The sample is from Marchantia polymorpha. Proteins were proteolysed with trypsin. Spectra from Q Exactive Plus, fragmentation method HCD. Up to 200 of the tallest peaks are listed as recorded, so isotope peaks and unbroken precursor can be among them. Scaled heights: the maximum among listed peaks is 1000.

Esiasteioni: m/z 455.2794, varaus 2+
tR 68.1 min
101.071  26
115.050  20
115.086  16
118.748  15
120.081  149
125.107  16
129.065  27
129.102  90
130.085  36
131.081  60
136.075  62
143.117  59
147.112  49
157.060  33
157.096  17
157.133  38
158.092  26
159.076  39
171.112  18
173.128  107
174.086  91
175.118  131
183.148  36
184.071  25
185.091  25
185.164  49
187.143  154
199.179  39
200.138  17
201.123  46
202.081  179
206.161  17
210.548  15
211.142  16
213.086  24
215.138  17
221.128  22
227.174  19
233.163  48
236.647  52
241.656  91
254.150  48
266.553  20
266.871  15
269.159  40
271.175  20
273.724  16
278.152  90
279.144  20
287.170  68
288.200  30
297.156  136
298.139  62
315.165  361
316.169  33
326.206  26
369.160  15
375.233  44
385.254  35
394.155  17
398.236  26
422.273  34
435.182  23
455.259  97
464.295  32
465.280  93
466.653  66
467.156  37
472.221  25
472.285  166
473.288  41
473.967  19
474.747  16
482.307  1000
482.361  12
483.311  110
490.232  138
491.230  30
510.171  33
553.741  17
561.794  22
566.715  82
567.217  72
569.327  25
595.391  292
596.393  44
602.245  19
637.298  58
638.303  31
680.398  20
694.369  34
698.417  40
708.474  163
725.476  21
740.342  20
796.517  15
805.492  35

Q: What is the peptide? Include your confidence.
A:
1) NSLIPPLR - 0.99

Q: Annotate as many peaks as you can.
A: 158.092 y1-NH3 | 173.128 SL-CO internal | 174.086 a2 | 175.118 y1 | 183.148 IP-CO internal | 184.071 b2-H2O | 199.179 LI-CO internal | 201.123 SL internal | 202.081 b2 | 211.142 IP internal | 227.174 LI internal | 241.656 y4^2 | 271.175 y2-NH3 | 287.170 a3 | 288.200 y2 | 297.156 b3-H2O | 298.139 b3-NH3 | 315.165 b3 | 316.169 b3 iso1 | 385.254 y3 | 464.295 y4-H2O | 465.280 y4-NH3 | 482.307 y4 | 483.311 y4 iso1 | 595.391 y5 | 596.393 y5 iso1 | 708.474 y6